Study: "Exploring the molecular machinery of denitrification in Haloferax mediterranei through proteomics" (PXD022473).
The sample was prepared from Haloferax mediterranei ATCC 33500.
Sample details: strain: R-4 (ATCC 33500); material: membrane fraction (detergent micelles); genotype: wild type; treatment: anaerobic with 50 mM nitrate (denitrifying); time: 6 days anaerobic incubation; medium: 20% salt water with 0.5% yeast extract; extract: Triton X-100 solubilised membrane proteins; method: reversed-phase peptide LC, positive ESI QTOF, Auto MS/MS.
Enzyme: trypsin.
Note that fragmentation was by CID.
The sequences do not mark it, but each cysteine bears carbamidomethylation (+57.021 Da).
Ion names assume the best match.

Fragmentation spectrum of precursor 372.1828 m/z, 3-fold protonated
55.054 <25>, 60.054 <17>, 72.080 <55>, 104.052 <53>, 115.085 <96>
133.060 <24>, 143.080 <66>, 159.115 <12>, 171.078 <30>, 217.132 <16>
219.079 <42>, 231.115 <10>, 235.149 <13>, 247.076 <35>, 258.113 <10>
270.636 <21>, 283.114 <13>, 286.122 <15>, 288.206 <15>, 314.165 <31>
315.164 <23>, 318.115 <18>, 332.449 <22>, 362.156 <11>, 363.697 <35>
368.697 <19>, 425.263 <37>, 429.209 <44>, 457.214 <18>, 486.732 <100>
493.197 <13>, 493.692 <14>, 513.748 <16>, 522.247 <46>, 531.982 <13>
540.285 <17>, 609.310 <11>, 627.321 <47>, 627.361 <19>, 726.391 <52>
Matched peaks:
- 288.206: y2 +IR
- 425.263: y3 +H
- 540.285: y4 +D
- 627.321: y5 +S
- 314.165: y5^2
- 726.391: y6 +V
- 363.697: y6^2
- 486.732: y8^2 +DM
- 522.247: y9^2 +A
- 143.080: b2 +AA
- 258.113: b3 +D
- 609.310: y5-H2O
- 115.085: a2
- 219.079: DM-CO internal
- 231.115: MV internal
- 247.076: DM internal
- 72.080: imm(V)
- 104.052: imm(M)
Peptide: AADMVSDHIR
Reliability: 99%
Modified residues: none | Precursor mass error: +2.6 ppm | Intensity explained: 65% | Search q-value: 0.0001 | Precursor neutral mass: 1113.527 Da | Order not fixed by the main ion series: I9-R10